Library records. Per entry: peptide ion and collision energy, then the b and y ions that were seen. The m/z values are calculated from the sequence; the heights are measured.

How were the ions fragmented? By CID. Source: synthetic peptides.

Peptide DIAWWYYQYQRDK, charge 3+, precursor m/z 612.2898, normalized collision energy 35
229.118	7 "b2",
262.140	1 "y2",
300.155	4 "b3",
355.185	1 "y5++",
418.241	1 "y3",
419.214	1 "y6++",
486.235	3 "b4",
582.278	5 "y8++",
672.314	1 "b5",
675.317	18 "y9++",
709.363	1 "y5",
768.357	27 "y10++",
787.365	1 "b11++",
803.875	100 "y11++",
835.377	1 "b6",
837.421	1 "y6",
844.878	1 "b12++",
860.418	1 "y12++",
998.441	1 "b7",
1000.485	1 "y7",
1126.499	1 "b8"

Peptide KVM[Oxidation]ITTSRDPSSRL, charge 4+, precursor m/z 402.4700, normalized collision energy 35
114.589	1 "b2++",
132.102	1 "y1",
144.605	1 "y2++",
188.107	1 "b3++",
188.121	1 "y3++",
228.171	1 "b2",
244.649	1 "b4++",
277.487	1 "y7+++",
280.164	1 "y5++",
288.203	1 "y2",
306.498	1 "y8+++",
337.677	2 "y6++",
340.181	7 "y9+++",
345.696	1 "b6++",
350.187	1 "b9+++",
373.863	3 "y10+++",
375.206	5 "b3",
375.235	5 "y3",
382.538	4 "b10+++",
411.548	1 "b11+++",
411.558	1 "y11+++",
415.728	1 "y7++",
440.559	1 "b12+++",
459.244	16 "y8++",
462.267	1 "y4",
467.263	1 "b8++",
488.290	10 "b4",
492.593	2 "b13+++",
493.593	1 "y13+++",
509.767	100 "y9++",
524.776	1 "b9++",
559.320	5 "y5",
560.291	10 "y10++",
573.303	1 "b10++",
589.338	1 "b5",
616.819	1 "b11++",
616.833	1 "y11++",
660.335	1 "b12++",
674.347	1 "y6",
690.351	1 "y12++",
690.385	1 "b6",
738.385	1 "b13++",
777.417	1 "b7",
830.448	1 "y7",
1018.528	1 "y9"

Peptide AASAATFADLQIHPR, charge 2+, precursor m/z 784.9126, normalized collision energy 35
230.114	1 "b3",
272.172	48 "y2",
301.151	4 "b4",
372.188	6 "b5",
409.231	71 "y3",
473.235	4 "b6",
475.264	1 "y8++",
522.315	33 "y4",
548.799	3 "y9++",
599.322	19 "y10++",
620.304	7 "b7",
634.841	16 "y11++",
650.373	45 "y5",
670.359	14 "y12++",
691.341	6 "b8",
713.875	36 "y13++",
749.394	5 "y14++",
763.457	66 "y6",
806.368	13 "b9",
878.484	64 "y7",
919.452	8 "b10",
949.521	100 "y8",
1047.510	14 "b11",
1096.590	75 "y9",
1160.595	28 "b12",
1197.637	56 "y10",
1268.675	18 "y11",
1297.654	88 "b13",
1339.712	2 "y12",
1394.706	3 "b14",
1426.744	1 "y13"

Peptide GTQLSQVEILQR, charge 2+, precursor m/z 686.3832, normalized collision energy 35
287.135	13 "b3",
303.178	34 "y2",
400.219	20 "b4",
416.262	100 "y3",
443.261	4 "y7++",
487.251	17 "b5",
529.346	62 "y4",
543.319	1 "y9++",
607.349	25 "y10++",
615.310	19 "b6",
658.388	80 "y5",
714.378	33 "b7",
757.457	48 "y6",
843.421	35 "b8",
885.515	36 "y7",
956.505	65 "b9",
972.547	76 "y8",
1069.589	38 "b10",
1085.631	20 "y9",
1197.647	27 "b11",
1213.690	1 "y10"

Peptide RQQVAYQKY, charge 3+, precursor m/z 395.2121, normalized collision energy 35
143.087	1 "b2++",
182.081	14 "y1",
207.116	7 "b3++",
219.621	1 "y3++",
256.651	46 "b4++",
285.167	5 "b2",
292.169	77 "b5++",
301.153	17 "y4++",
310.176	8 "y2",
336.671	20 "y5++",
373.701	14 "b6++",
386.205	17 "y6++",
413.226	35 "b3",
438.235	20 "y3",
450.235	1 "y7++",
512.294	42 "b4",
514.264	2 "y8++",
583.331	15 "b5",
601.298	100 "y4",
672.335	50 "y5",
746.394	1 "b6",
771.404	1 "y6",
874.453	1 "b7"

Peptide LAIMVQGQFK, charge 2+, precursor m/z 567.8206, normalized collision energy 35
185.128	17 "b2",
294.181	13 "y2",
298.213	25 "b3",
304.164	2 "y5++",
419.218	3 "y7++",
422.240	6 "y3",
429.253	18 "b4",
475.760	100 "y8++",
479.261	57 "y4",
511.279	12 "y9++",
528.321	43 "b5",
607.320	53 "y5",
656.380	34 "b6",
706.388	60 "y6",
713.401	5 "b7",
837.429	74 "y7",
841.460	17 "b8",
950.513	40 "y8",
988.528	27 "b9",
1021.550	3 "y9"

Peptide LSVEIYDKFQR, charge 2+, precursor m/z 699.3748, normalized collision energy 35
201.123	1 "b2",
300.192	1 "b3",
303.178	5 "y2",
347.188	1 "y5++",
429.234	25 "b4",
450.246	22 "y3",
485.261	13 "y7++",
542.318	9 "b5",
548.290	1 "b9++",
549.783	21 "y8++",
578.341	80 "y4",
599.317	62 "y9++",
612.319	1 "b10++",
642.833	48 "y10++",
693.368	20 "y5",
705.382	1 "b6",
820.409	20 "b7",
856.431	100 "y6",
948.504	3 "b8",
969.515	51 "y7",
1095.572	4 "b9",
1098.558	28 "y8",
1197.626	5 "y9",
1223.631	6 "b10",
1284.658	1 "y10"

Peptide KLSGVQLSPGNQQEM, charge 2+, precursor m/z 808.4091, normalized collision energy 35
242.186	4 "b2",
329.218	3 "b3",
386.240	2 "b4",
407.159	2 "y3",
407.245	2 "b8++",
485.308	30 "b5",
535.218	5 "y4",
613.367	22 "b6",
649.261	5 "y5",
669.362	25 "b13++",
706.282	1 "y6",
726.451	100 "b7",
733.884	58 "b14++",
803.335	8 "y7",
813.483	17 "b8",
890.367	72 "y8",
910.536	2 "b9",
967.557	2 "b10",
1003.451	10 "y9",
1081.600	10 "b11",
1131.510	20 "y10",
1209.659	14 "b12",
1230.578	1 "y11",
1287.600	3 "y12",
1337.717	16 "b13",
1374.632	8 "y13"

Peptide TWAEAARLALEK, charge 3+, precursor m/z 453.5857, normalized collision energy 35
147.113	1 "y1",
195.123	1 "y3++",
276.155	1 "y2",
288.134	20 "b2",
359.171	1 "b3",
365.235	1 "y6++",
389.239	1 "y3",
393.698	1 "b7++",
400.753	1 "y7++",
436.272	5 "y8++",
460.277	1 "y4",
485.759	1 "b9++",
488.214	1 "b4",
500.793	6 "y9++",
536.311	100 "y10++",
542.301	1 "b10++",
559.251	1 "b5",
573.361	1 "y5",
606.822	1 "b11++",
629.351	12 "y11++",
630.288	1 "b6",
729.462	1 "y6",
786.389	1 "b7",
871.536	1 "y8",
899.473	1 "b8",
970.510	1 "b9",
1083.595	1 "b10"

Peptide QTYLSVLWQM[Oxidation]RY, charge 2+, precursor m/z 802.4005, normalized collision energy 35
230.114	2 "b2",
338.182	11 "y2",
393.177	8 "b3",
456.723	2 "y6++",
485.218	29 "y3",
506.258	11 "y7++",
506.261	11 "b4",
593.293	5 "b5",
606.316	6 "y9++",
613.276	84 "y4",
687.847	13 "y10++",
692.361	20 "b6",
711.864	56 "b11++",
738.371	12 "y11++",
799.356	1 "y5",
805.445	1 "b7",
912.440	100 "y6",
991.525	13 "b8",
1011.508	30 "y7",
1098.540	74 "y8",
1119.583	8 "b9",
1211.624	19 "y9",
1266.619	6 "b10",
1374.688	14 "y10",
1475.735	1 "y11"

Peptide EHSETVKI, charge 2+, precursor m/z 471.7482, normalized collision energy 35
230.660	3 "y4++",
242.095	6 "b4++",
260.197	45 "y2",
267.109	36 "b2",
295.181	1 "y5++",
342.153	3 "b6++",
354.141	6 "b3",
359.265	11 "y3",
406.201	74 "b7++",
407.227	47 "y7++",
460.313	28 "y4",
483.183	4 "b4",
584.231	7 "b5",
589.356	28 "y5",
676.388	100 "y6",
683.299	57 "b6",
811.394	20 "b7",
813.446	3 "y7"